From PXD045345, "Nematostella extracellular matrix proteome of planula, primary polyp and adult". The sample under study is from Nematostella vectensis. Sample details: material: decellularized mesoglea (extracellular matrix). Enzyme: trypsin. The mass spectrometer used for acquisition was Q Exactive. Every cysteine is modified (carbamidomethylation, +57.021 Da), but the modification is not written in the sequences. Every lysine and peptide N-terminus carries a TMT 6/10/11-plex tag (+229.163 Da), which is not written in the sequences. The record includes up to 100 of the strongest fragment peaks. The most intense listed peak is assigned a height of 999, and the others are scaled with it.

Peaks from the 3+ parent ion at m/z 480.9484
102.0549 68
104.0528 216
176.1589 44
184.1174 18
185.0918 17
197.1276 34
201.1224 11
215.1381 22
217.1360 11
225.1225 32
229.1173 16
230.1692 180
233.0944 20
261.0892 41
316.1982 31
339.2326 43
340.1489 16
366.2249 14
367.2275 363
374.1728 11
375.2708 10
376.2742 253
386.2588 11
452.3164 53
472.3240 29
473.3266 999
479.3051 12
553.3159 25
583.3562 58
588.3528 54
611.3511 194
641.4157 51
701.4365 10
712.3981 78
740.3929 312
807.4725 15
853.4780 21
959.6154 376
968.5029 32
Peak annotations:
ion	m/z
y1	376.2742
y2	473.3266
y3	588.3528
y4	701.4365
b1	367.2275
b1++	184.1174
b3	611.3511
b4	740.3929
b5	853.4780
b6	968.5029
a1	339.2326
a2	452.3164
a3	583.3562
a4	712.3981
int. LD-CO	201.1224
int. LD	229.1173
int. ME-CO	233.0944
int. ME	261.0892
int. LME	374.1728
imm E	102.0549
imm M	104.0528
intact tag	230.1692
Candidate peptides: {"HLMELDPK": "almost certain"}
Modifications: only the fixed ones
Precursor mass error: +1.5 ppm
Species: Nematostella vectensis
Residues whose order the peaks leave open: L2-M3